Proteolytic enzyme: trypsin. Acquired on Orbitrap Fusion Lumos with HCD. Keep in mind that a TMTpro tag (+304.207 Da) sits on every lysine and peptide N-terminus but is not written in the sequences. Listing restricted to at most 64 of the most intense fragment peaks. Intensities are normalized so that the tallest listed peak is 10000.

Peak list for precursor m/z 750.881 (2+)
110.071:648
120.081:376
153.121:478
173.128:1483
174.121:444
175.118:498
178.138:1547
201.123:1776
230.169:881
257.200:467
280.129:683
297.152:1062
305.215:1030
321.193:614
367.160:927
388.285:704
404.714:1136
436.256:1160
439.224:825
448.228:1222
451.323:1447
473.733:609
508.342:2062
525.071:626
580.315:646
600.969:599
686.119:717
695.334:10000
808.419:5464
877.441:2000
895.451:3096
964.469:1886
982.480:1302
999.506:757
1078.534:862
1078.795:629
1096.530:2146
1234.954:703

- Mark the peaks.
  436.256 b1 +M, 580.315 b3 +SG, 695.334 b4 +D, 808.419 b5 +L, 895.451 b6 +S, 982.480 b7 +S, 1096.530 b8 +N, 877.441 b6-H2O, 964.469 b7-H2O, 1078.534 b8-H2O, 173.128 LS-CO internal, 201.123 LS internal, 305.215 tag ion

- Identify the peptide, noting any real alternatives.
  1. MSGDLSSNVTVS	high

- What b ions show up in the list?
  b1, b3, b4, b5, b6, b7 and b8.

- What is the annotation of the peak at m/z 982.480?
  The signal at m/z 982.480 corresponds to b7, namely the first 7 residues (MSGDLSS), charge 1+.

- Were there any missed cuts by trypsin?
  Zero missed sites.

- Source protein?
  Keratin, type II cytoskeletal 2 epidermal (KRT2, P35908), residues 491 to 502.